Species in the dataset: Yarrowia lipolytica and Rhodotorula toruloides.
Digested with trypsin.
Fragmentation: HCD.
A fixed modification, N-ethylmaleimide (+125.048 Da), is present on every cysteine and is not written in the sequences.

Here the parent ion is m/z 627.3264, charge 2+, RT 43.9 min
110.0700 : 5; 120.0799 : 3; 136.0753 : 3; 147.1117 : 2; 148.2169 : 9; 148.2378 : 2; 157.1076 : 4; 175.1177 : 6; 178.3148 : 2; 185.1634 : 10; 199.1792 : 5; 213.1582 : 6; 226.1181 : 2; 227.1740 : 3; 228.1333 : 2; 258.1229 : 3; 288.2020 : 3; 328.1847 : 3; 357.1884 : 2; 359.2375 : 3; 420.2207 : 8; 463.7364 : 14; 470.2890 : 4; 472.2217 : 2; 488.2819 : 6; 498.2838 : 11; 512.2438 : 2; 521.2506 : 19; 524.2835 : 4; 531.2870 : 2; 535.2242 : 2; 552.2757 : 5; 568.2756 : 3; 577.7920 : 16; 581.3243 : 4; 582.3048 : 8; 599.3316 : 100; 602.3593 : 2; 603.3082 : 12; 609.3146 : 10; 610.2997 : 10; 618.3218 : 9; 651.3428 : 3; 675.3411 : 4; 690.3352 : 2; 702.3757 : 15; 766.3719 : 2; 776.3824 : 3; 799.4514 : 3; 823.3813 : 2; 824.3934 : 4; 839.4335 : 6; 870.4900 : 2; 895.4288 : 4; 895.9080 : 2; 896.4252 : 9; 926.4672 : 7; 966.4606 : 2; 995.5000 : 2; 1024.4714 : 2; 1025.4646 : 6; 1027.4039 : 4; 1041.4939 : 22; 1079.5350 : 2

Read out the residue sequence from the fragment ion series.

In neutral form, the 2+ precursor at m/z 627.3264 has a mass of 1252.638 Da.

Series: y; read from: C-terminus; start: water plus a proton (19.018):
y1 175.1177: +156.0999 = R
y2 288.2020: +113.0843 = L/I
y3 359.2375: +71.0355 = A
y4 488.2819: +129.0444 = E
y5 603.3082: +115.0263 = D
y6 702.3757: +99.0675 = V
y7 839.4335: +137.0578 = H
y8 926.4672: +87.0337 = S
y9 1041.4939: +115.0267 = D
Mass difference, last y ion to MH+: 212.15 = a gap that may be L/I + V (this step gives no order)

b ladder (N-terminus first), start = proton (1.007):
b2 213.1582: +212.1509 = a gap that may be L/I + V (this step gives no order)
b3 328.1847: +115.0265 = D
b5 552.2757: +224.0910 = a gap that may be H + S (this step gives no order)
b6 651.3428: +99.0671 = V
b7 766.3719: +115.0291 = D
b 1079.5350: +313.1631 = an unresolved gap
Interval from the last b ion to the full peptide (MH+ less H2O): 156.10 = R

Combined: [212.1509 Da]DSHVDEALR. These steps give only the mass of each gap. Any L could be I.

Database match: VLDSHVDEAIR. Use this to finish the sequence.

- VL: calculated 212.152, observed 212.1509
Whole peptide: calculated 1252.641 Da, measured 1252.638.

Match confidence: 0.99
Annotated peaks:
y_9: 1041.49
y_9++: 521.25
y_10++: 577.79
y_6: 702.38
y_8++: 463.74
y_5: 603.31
a_2: 185.16
parent-H2O++: 618.32
y_7++: 420.22
y_8: 926.47
y_7: 839.43
y_4: 488.28
b_2: 213.16
y_1: 175.12
b_5: 552.28
imm. H: 110.07
a_5: 524.28
y_1-H2O: 157.11
y_3: 359.24
b_6: 651.34
y_2: 288.20
b_3: 328.18
y_9-NH3: 1024.47
y_9-H2O++: 512.24
b_7: 766.37
b_10: 1079.54